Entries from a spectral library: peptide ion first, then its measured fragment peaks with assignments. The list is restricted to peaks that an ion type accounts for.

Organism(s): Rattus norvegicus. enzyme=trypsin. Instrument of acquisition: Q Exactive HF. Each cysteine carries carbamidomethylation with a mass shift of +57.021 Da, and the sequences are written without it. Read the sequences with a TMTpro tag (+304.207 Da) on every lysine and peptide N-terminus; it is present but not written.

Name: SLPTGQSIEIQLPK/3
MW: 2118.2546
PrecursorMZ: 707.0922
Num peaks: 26
173.129 4 SI-CO internal
201.123 4 SI internal
242.150 5 IQ internal
243.134 4 IE internal
305.215 11 tag ion
330.166 3 SIE internal
384.189 3 PTGQ internal
451.320 24 y1
505.331 29 b2
548.373 100 y2
661.458 12 y3
703.432 18 b4
742.442 4 b5-H2O
760.454 9 b5
772.491 4 y4-NH3
789.517 5 y4
870.501 5 b6-H2O
888.512 17 b6
947.545 3 a7
957.533 10 b7-H2O
975.544 22 b7
1070.617 10 b8-H2O
1088.636 5 b8
1199.657 3 b9-H2O
1217.672 16 b9
1330.754 3 b10
Assignment confidence: confident

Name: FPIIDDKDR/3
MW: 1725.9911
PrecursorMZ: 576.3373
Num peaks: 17
120.081 23 immonium F
175.119 38 y1
305.214 23 tag ion
419.240 22 y4++
424.288 16 a1
452.283 51 b1
662.420 15 b3
722.447 23 y3
837.476 8 y4
890.532 7 b5
952.502 8 y5
1005.560 7 b6
1065.587 9 y6
1258.701 6 y8-NH3
1275.724 100 y8
1552.877 9 b8
1726.993 84 precursor
Assignment confidence: confident